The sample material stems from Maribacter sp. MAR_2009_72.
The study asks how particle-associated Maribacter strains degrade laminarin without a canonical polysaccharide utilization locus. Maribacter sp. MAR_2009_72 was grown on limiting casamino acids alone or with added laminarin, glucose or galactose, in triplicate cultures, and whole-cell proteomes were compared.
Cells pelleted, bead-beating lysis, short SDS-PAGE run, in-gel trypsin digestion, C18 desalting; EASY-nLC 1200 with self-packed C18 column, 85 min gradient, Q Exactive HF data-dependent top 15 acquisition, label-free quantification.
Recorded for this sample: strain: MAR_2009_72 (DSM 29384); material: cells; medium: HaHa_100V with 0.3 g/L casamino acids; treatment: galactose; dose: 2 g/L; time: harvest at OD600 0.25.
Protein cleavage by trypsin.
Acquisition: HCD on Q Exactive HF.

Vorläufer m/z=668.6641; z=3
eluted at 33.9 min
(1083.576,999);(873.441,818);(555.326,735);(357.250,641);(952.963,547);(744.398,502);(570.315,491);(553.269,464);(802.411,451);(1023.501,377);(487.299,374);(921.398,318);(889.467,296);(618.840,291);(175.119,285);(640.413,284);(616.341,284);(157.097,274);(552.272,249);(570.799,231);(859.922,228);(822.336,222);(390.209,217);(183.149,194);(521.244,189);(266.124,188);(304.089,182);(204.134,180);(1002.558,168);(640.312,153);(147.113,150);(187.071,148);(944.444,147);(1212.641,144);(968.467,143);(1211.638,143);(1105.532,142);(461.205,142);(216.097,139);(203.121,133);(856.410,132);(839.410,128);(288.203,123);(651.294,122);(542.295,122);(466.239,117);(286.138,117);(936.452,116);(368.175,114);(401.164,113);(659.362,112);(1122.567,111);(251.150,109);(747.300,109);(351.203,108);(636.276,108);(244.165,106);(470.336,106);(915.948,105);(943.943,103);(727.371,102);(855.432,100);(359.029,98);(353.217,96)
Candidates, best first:
1. VGEDGPTHQPIEQEAQIR (confidence 99%)
Molecular formula: C84H134N26O31 | Theoretical neutral mass: 2002.9708 Da | Precursor mass error: -0.2 ppm | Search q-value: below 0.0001
Assigned peaks:
175.12,y1+ +R
288.20,y2+ +I
487.30,y4+ +AQ
616.34,y5+ +E
744.40,y6+ +Q
873.44,y7+ +E
1083.58,y9+ +PI
542.30,y9++
1211.64,y10+ +Q
802.41,y14++
859.92,y15++ +D
952.96,y17++ +GE
157.10,b2+ +VG
286.14,b3+ +E
401.16,b4+ +D
921.40,b9+
461.21,b9++
727.37,y6-NH3+
855.43,y7-H2O+
856.41,y7-NH3+
943.94,y17-H2O++
944.44,y17-NH3++
187.07,internal-GE
266.12,internal-HQ
1212.64,y10+ isotope